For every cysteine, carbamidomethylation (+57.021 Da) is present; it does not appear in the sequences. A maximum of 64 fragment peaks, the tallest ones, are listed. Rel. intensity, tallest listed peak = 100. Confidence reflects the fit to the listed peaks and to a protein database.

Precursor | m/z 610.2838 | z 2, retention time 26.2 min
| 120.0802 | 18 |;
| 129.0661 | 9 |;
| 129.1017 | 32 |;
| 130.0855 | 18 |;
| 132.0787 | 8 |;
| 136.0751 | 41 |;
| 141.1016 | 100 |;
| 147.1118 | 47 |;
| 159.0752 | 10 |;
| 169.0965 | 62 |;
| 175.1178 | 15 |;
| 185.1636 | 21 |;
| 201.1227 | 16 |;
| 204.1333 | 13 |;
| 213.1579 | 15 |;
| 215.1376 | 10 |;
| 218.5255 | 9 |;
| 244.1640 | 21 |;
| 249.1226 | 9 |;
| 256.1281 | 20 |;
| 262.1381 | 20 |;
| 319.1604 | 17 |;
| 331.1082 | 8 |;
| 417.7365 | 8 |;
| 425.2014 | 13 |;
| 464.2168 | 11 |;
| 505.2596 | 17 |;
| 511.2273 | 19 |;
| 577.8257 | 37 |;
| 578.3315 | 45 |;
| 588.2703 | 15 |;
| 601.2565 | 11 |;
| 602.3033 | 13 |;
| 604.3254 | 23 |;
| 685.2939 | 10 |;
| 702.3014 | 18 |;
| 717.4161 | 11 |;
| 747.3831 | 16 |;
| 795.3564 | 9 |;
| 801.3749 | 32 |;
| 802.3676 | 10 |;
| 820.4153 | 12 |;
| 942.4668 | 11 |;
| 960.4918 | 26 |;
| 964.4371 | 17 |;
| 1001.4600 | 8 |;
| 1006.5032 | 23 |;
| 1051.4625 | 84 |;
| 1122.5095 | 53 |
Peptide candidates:
1) PASYVNYYDK | secure, 99%
Modified residues: none; Chemical formula: C57H78N12O18; Calculated mass: 1218.5557 Da; Mass error: -2.2 ppm; Intensity explained: 54%; Bonds covered: 9 of 9; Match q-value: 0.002; Observed mass: 1218.553 Da; Order taken from the database: none
Marked peaks: y1-18 129.1017, y1-17 130.0855, imm(Y) 136.0751, a2 141.1016, y1 147.1118, int AS 159.0752, b2 169.0965, b3 256.1281, y2 262.1381, y3 425.2014, y4 588.2703, y5 702.3014, b7 795.3564, y6 801.3749, y7 964.4371, y8 1051.4625, y9 1122.5095

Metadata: Source organism: Caenorhabditis elegans. Experimental condition: material: embryos; treatment: heat stress (26 °C); extract: GFP-Trap immunoprecipitation. Peptides were produced with trypsin as the protease. The mass spectrometer used was Orbitrap Exploris 480, with HCD as the fragmentation method.